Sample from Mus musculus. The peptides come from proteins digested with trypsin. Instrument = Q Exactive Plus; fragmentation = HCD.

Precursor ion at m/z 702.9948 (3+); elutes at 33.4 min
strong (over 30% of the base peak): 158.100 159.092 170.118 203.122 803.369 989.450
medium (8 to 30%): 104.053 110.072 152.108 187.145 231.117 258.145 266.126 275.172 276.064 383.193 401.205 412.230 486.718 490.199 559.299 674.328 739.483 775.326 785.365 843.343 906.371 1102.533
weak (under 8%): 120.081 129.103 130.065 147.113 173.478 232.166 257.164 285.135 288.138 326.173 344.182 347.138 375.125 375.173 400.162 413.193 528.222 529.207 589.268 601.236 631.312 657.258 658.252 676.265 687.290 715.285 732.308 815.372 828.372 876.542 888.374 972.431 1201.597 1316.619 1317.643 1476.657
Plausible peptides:
#1 MVGEK(+86.04)C(+57.02)DVLWEDFHQK 85%
#2 something unlisted 15%
Formula: C93H139N23O29S2
Precursor mass error: +3.6 ppm
Fragment matches:
ion	m/z
y1	147.113
y2	275.172
y3	412.230
y4	559.299
y5	674.328
y6	803.369
y7	989.450
y8	1102.533
y9	1201.597
y10	1316.619
y11	1476.657
b2	231.117
b3	288.138
b5	631.312
b7	906.371
y1-H2O	129.103
y2-NH3	258.145
y6-H2O	785.365
y7-NH3	972.431
y7-NH3 2+	486.718
a2	203.122
int HQ	266.126
int C(+57.02)D	276.064
int FH	285.135
int EK(+86.04)-H2O	326.173
int EK(+86.04)	344.182
int K(+86.04)C(+57.02)	375.173
int GEK(+86.04)-H2O	383.193
int DFH	400.162
int GEK(+86.04)	401.205
int FHQ	413.193
int K(+86.04)C(+57.02)D	490.199
int DFHQ	528.222
int EDFH	529.207
int K(+86.04)C(+57.02)DV	589.268
Imm-M	104.053
Imm-H	110.072
Imm-F	120.081
Imm-W	159.092